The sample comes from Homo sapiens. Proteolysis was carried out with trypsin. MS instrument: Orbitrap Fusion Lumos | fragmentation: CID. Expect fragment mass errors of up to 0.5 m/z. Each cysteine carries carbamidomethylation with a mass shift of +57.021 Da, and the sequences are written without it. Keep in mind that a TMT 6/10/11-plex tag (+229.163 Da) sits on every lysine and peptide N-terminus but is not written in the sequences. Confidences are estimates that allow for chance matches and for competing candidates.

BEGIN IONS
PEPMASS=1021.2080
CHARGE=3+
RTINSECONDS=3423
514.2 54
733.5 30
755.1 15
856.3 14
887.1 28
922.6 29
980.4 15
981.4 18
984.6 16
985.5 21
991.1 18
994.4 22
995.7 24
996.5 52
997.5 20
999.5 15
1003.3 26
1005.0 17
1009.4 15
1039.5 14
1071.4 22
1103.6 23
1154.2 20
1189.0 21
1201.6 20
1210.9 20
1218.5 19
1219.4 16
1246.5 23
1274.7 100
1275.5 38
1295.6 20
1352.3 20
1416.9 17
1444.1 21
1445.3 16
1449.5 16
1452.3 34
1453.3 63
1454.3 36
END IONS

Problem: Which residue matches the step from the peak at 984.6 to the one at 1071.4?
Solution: The gap is 86.8, which matches serine (S), residue mass 87.0.

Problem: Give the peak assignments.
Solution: b17^2 at 1274.7; y4 at 514.2; b12^2 at 996.5; b8^2 at 733.5; b11^2 at 922.6; b10^2 at 887.1; b14^2 at 1103.6; y18^2 at 1246.5; y9 at 1071.4; y17^2 at 1189.0; b20^2 at 1444.1; y20^2 at 1352.3; y19^2 at 1295.6; b15^2 at 1154.2; b16-H2O^2 or y10-NH3 at 1201.6; b16^2 at 1210.9; y10 at 1218.5; y8 at 984.6; y12 at 1449.5; y10 M+1 at 1219.4; y7 at 856.3; b13^2 at 1039.5

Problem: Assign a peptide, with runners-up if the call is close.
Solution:
- ELVNFFKEFCAFSQTLQPQNR (almost certain)

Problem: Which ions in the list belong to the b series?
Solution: b8, b10, b11, b12, b13, b14, b15, b16, b17 and b20.

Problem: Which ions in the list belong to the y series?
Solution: y4, y7, y8, y9, y10, y12, y17, y18, y19 and y20.

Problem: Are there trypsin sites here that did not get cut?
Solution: Yes; the enzyme missed 1, after K7.

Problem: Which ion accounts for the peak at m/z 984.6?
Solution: Identity of m/z 984.6: y8 - the last 8 residues (QTLQPQNR), charge 1+.